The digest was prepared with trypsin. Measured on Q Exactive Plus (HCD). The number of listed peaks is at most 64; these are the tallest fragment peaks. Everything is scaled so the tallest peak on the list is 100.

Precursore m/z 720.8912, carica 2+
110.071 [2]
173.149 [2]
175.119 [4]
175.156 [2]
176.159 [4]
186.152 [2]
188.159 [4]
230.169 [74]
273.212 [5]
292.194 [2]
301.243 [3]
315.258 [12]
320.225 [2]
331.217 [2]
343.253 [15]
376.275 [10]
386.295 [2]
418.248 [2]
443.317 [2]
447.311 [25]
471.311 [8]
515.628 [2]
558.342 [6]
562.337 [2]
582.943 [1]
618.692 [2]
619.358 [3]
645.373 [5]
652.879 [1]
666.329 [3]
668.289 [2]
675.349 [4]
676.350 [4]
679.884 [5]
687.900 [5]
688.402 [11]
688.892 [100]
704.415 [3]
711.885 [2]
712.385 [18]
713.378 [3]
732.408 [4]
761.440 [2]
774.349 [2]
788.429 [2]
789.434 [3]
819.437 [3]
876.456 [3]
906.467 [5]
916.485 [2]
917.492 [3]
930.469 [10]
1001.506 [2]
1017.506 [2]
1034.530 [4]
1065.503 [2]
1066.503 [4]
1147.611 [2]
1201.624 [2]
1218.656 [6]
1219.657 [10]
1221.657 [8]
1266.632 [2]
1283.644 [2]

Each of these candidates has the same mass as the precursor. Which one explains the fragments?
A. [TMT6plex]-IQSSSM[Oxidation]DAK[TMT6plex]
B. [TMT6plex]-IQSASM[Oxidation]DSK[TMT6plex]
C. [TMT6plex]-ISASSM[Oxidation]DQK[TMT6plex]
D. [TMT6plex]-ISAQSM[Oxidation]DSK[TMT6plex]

A
Matches among the b and y ions: 9 for A, 5 for B, 4 for C and 3 for D.

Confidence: 0.99
Peak identities: 376.28 (y(1)+), 447.31 (y(2)+), 562.34 (y(3)+), 343.25 (b(1)+), 471.31 (b(2)+), 558.34 (b(3)+), 645.37 (b(4)+), 732.41 (b(5)+), 1065.50 (b(8)+), 819.44 (y(6)-CH4SO+), 906.47 (y(7)-CH4SO+), 1034.53 (y(8)-CH4SO+), 930.47 (b(7)-CH4SO+), 1001.51 (b(8)-CH4SO+), 315.26 (a(1)+), 443.32 (a(2)+), 704.42 (a(5)+), 688.89 (prec-CH4SO++), 711.89 (prec-H2O++), 230.17 (intact tag)